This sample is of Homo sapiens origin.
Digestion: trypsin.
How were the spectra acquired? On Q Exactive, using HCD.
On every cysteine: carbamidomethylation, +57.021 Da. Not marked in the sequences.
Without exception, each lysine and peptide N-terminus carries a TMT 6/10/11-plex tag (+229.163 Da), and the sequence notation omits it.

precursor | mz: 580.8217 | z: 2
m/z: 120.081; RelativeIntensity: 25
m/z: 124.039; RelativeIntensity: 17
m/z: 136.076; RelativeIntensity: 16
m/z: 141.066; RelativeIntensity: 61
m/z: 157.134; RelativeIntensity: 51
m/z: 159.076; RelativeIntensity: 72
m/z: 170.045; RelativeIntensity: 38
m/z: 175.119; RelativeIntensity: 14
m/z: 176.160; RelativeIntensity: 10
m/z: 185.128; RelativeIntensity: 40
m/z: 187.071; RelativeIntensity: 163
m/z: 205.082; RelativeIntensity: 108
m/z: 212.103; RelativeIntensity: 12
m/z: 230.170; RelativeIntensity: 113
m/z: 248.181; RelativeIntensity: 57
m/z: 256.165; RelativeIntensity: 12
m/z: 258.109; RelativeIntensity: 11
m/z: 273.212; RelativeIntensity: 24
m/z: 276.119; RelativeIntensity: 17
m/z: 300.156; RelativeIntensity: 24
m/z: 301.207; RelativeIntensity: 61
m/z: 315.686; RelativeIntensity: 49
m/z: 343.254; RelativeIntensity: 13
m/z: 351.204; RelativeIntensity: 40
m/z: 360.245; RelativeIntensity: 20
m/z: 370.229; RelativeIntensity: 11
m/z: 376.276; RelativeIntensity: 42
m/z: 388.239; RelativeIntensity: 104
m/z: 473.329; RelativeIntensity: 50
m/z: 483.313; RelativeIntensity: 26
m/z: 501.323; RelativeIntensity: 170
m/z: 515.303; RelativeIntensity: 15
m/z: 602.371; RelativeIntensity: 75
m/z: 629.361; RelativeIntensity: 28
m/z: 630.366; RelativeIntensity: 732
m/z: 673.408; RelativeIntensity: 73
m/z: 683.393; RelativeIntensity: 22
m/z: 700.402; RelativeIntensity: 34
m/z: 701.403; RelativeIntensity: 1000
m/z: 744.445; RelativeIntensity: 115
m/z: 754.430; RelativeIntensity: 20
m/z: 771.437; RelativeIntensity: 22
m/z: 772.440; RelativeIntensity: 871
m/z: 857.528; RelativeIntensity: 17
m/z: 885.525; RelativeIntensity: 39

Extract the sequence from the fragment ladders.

The precursor sits at m/z 580.8217 with charge 2+, so the neutral mass is 1159.629 Da.

b series, read from the N-terminus, beginning at a proton (1.007):
b1 301.207: +300.200 = A with the terminal +229.16
b2 388.239: +87.032 = S
b3 501.323: +113.084 = L/I
b4 630.366: +129.043 = E
b5 701.403: +71.037 = A
b6 772.440: +71.037 = A
b7 885.525: +113.085 = L/I
MH+ less water exceeds the last b ion by 257.10, corresponding to a gap, perhaps A + W, or C(+57.02) + P, or E + Q

The steps fix ASLEAAL[gap 257.10], where a mass stands for residues that they leave open. L is written for L/I.

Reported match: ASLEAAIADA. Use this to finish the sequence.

ADA accounts for the 257.10 gap (calc. 257.101).
Its calculated mass is 1159.629 Da, and the precursor gives 1159.629.

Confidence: almost certain
Assigned peaks: 157.134 internal-AI-CO, 185.128 internal-AI, 187.071 y2-H2O, 205.082 y2, 230.170 intact tag, 256.165 internal-AAI, 258.109 y3-H2O, 273.212 a1, 276.119 y3, 300.156 internal-IAD, 301.207 b1, 360.245 a2, 370.229 b2-H2O, 388.239 b2, 473.329 a3, 483.313 b3-H2O, 501.323 b3, 602.371 a4, 630.366 b4, 673.408 a5, 683.393 b5-H2O, 701.403 b5, 744.445 a6, 754.430 b6-H2O, 772.440 b6, 857.528 a7, 885.525 b7